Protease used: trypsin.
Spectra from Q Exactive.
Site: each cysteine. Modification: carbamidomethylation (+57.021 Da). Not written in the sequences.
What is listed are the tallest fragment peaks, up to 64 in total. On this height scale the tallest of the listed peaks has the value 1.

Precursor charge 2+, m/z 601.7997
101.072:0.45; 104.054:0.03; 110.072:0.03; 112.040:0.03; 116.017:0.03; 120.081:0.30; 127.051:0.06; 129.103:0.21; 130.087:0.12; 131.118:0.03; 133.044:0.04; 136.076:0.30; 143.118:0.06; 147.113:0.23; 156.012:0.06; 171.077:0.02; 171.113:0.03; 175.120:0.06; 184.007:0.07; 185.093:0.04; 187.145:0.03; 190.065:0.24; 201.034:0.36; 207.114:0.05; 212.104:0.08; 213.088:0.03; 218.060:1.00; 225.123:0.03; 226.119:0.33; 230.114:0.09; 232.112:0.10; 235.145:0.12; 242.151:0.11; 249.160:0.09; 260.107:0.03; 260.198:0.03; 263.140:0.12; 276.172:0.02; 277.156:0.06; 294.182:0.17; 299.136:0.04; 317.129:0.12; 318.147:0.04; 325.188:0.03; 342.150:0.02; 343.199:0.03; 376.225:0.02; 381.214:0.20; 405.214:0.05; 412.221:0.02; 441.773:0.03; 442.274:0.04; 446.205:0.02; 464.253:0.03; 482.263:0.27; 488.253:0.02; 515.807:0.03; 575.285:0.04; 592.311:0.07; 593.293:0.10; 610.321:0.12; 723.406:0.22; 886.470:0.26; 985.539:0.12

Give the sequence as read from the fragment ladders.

Precursor (2+) at m/z 601.7997: neutral mass 1201.585 Da.

For the y series, read from the C-terminus and start from water plus a proton (19.018):
y1 147.113: +128.095 = K
y2 294.182: +147.069 = F
y3 381.214: +87.032 = S
y4 482.263: +101.049 = T
y5 610.321: +128.058 = Q
y6 723.406: +113.085 = L/I
y7 886.470: +163.064 = Y
y8 985.539: +99.069 = V
Beyond the last y ion, up to the whole peptide (MH+): 217.05 = a gap, perhaps C(+57.02) + G

b series | from N-terminus | start H+ (1.007):
b2 218.060: +217.053 = a gap, perhaps C(+57.02) + G
b3 317.129: +99.069 = V

Together the steps give [217.053 Da]VYLQTSFK, with each open stretch written as its mass. Read L as L or I.

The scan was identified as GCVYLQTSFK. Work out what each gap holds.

217.053: GC(cam), 217.052 by calculation
Calculated mass 1201.580 Da; observed 1201.585 Da.

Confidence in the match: 99%
What each peak is:
101.072,imm(Q)
120.081,imm(F)
129.103,y1-H2O
130.087,y1-NH3
133.044,imm(C(cam))
136.076,imm(Y)
147.113,y1
190.065,a2
212.104,QT-H2O internal
218.060,b2
230.114,QT internal
232.112,CV-CO internal
235.145,VY-CO internal
242.151,LQ internal
260.107,CV internal
263.140,VY internal
276.172,y2-H2O
277.156,y2-NH3
294.182,y2
317.129,b3
325.188,LQT-H2O internal
343.199,LQT internal
376.225,VYL internal
381.214,y3
405.214,YLQ internal
464.253,y4-H2O
482.263,y4
592.311,y5-H2O
610.321,y5
723.406,y6
886.470,y7
985.539,y8